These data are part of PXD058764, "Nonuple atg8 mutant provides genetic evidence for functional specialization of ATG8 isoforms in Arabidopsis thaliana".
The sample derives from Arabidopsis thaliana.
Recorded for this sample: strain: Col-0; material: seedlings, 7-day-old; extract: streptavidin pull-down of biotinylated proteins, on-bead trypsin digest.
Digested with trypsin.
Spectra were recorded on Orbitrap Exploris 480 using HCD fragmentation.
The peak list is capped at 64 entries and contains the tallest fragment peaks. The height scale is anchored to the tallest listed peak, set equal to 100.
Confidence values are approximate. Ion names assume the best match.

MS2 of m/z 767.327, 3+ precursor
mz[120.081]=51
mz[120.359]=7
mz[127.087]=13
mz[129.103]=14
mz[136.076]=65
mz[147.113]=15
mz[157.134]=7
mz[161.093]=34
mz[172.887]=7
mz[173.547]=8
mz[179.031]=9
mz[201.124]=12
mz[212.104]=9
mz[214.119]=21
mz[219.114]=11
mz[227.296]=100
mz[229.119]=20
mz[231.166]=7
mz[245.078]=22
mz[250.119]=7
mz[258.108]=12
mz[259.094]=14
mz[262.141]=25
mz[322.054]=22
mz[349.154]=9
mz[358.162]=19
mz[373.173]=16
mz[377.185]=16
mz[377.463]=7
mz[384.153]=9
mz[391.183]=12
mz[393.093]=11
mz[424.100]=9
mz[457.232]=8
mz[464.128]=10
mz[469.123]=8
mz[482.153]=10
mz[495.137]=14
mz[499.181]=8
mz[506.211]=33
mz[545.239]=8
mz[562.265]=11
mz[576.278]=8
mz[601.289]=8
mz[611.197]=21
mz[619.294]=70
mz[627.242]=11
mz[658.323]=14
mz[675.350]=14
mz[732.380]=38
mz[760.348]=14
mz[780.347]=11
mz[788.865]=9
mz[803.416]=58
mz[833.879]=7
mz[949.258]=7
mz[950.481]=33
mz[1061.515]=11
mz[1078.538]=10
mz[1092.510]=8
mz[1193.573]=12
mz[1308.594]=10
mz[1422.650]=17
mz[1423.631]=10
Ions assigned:
147.113  y1
262.141  y2
391.183  y3
506.211  y4
619.294  y5
732.380  y6
803.416  y7
950.481  y8
1078.538  y9
1193.573  y10
1308.594  y11
1422.650  y12
760.348  y13 2+
788.865  y14 2+
322.054  b3
393.093  b4
464.128  b5
611.197  b6
129.103  y1-H2O
373.173  y3-H2O
601.289  y5-H2O
1061.515  y9-NH3
780.347  y14-NH3 2+
179.031  a2
201.124  internal LD-CO
212.104  internal PN
219.114  internal AF
229.119  internal LD
245.078  internal DE
258.108  internal DAA
358.162  internal LDE
384.153  internal GPND
120.081  Imm-F
Shortlist:
1. GC(+45.99)DAAFIGPNDDQFAILDEDK, probability 90%
Monoisotopic mass: 2298.9773 Da
Intensity explained: 58%
Cleavages seen: 18 of 20
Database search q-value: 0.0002
Observed mass: 2298.959 Da
Stretches of unproven order: G1-D3